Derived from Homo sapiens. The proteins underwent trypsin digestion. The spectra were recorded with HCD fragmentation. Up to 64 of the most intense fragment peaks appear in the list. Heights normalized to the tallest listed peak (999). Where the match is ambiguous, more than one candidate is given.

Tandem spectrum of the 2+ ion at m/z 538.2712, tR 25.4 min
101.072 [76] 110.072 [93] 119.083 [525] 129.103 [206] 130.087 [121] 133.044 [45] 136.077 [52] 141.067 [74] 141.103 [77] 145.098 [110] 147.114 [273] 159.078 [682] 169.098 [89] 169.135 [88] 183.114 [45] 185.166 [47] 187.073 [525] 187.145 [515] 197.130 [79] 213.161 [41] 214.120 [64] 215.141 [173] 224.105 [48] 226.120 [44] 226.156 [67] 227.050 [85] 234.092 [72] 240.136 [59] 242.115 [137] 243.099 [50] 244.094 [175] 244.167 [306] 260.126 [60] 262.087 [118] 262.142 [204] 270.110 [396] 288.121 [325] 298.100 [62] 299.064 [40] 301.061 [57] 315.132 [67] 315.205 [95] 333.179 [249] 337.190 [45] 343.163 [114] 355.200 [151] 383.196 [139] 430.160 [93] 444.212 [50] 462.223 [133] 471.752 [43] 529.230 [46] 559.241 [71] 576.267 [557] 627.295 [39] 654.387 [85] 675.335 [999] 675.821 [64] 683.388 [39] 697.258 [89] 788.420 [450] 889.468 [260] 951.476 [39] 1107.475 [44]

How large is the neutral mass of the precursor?
By the relation M = (m/z − 1.00728) × 2, M is 1074.528 Da.

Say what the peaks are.
147.114: y1 +K; 262.142: y2 +D; 333.179: y3 +A; 462.223: y4 +E; 576.267: y5 +N; 675.335: y6 +V; 788.420: y7 +L; 889.468: y8 +T; 187.073: b2 +N(deam)A; 288.121: b3 +T; 129.103: y1-H2O; 130.087: y1-NH3; 444.212: y4-H2O; 559.241: y5-NH3; 471.752: y9-H2O^2; 270.110: b3-H2O; 383.196: b4-H2O; 159.078: a2; 260.126: a3; 185.166: int LV-CO; 187.145: int TL-CO; 197.130: int TL-H2O; 213.161: int LV; 214.120: int VN; 215.141: int TL; 244.094: int NE; 315.132: int NEA; 343.163: int VNE; 430.160: int NEAD

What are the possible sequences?
#1 N(deam)ATLVNEADK | secure, 99%

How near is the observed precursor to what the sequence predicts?
The m/z calculates to 538.2669, so the error is +7.9 ppm.

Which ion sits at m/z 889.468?
m/z 889.468 is y8: the last 8 residues (TLVNEADK), charge 1+.

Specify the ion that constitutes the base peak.
You are looking at y6 at m/z 675.335, which corresponds to the last 6 residues (VNEADK), charge 1+.